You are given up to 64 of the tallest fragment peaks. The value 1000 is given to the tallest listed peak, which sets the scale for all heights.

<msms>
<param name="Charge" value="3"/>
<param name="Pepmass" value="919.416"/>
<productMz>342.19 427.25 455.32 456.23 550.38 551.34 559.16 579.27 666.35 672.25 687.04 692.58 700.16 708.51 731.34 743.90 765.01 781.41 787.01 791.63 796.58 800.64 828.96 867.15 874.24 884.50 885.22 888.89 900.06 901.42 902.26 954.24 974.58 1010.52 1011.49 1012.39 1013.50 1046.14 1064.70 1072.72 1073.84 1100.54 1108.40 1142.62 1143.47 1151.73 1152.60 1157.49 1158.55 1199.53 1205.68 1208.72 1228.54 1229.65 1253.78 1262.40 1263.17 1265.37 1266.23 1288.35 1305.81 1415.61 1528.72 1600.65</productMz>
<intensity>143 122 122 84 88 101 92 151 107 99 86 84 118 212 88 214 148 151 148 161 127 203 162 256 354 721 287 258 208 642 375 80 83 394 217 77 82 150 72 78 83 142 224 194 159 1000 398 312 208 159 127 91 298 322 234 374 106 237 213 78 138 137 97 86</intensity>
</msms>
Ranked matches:
1. INNISAEDRADTDLAM(ox)NDDD(cam)FLSK (prob. 60%)
2. another sequence or form (prob. 40%)
Observed mass: 2755.226 Da
Peak identities: b3 342.19; a4 427.25; b4 455.32; y9^2+ 579.27; y5 666.35; b13^2+ 708.51; b14^2+ 765.01; y6 781.41; b15-18^2+ 791.63; b15^2+ 800.64; b16^2+ 874.24; y8 1010.52; y8 iso1 1011.49; b9 1013.50; b19^2+ 1046.14; y18^2+ 1072.72; y19^2+ 1108.40; y20-18^2+ 1142.62; y20^2+ 1151.73; y9 1157.49; y9 iso1 1158.55; b11 1199.53; b21^2+ 1205.68; y10 1228.54; b22^2+ 1262.40; y22^2+ 1265.37; b23^2+ 1305.81; b13 1415.61; b14 1528.72

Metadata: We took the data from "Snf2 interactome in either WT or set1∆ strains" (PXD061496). Sample origin: Saccharomyces cerevisiae. Sample details: material: Snf2-GFP affinity purification; extract: GFP nanobody pull-down, in-gel trypsin digest. Proteins were digested with trypsin. The experiment used Orbitrap Fusion as its mass spectrometer. The fragment scans are low resolution (about ±0.5 m/z).